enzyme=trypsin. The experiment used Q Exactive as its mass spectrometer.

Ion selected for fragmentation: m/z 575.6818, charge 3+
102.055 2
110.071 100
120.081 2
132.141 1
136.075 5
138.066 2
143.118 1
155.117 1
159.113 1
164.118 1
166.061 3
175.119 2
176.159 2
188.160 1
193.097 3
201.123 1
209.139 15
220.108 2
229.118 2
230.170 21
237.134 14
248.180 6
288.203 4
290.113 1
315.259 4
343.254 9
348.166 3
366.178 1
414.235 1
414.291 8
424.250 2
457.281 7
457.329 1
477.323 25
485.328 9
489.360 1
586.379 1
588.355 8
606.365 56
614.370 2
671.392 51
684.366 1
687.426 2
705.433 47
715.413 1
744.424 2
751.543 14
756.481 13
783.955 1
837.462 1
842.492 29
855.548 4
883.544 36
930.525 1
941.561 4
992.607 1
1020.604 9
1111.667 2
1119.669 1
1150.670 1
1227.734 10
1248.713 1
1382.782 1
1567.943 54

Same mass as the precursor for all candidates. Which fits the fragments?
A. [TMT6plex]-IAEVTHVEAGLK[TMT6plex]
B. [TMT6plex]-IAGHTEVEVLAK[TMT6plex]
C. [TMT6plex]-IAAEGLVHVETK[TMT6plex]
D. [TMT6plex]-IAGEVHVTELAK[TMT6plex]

Which one? C, [TMT6plex]-IAAEGLVHVETK[TMT6plex]. Matches among the b and y ions: 4 for A, 3 for B, 16 for C and 3 for D.

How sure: 99%
What each peak is:
- y2, 477.323
- y3, 606.365
- y4, 705.433
- y5, 842.492
- y6, 941.561
- y8, 1111.667
- y11, 1382.782
- b1, 343.254
- b2, 414.291
- b3, 485.328
- b4, 614.370
- b5, 671.392
- b7, 883.544
- b8, 1020.604
- b9, 1119.669
- b10, 1248.713
- y3-H2O, 588.355
- y4-H2O, 687.426
- a1, 315.259
- a3, 457.329
- a4, 586.379
- a7, 855.548
- a8, 992.607
- internal VE-CO, 201.123
- internal VH-CO, 209.139
- internal VE, 229.118
- internal VH, 237.134
- internal HVE-H2O, 348.166
- internal HVE, 366.178
- imm. E, 102.055
- imm. H, 110.071
- tag ion, 230.170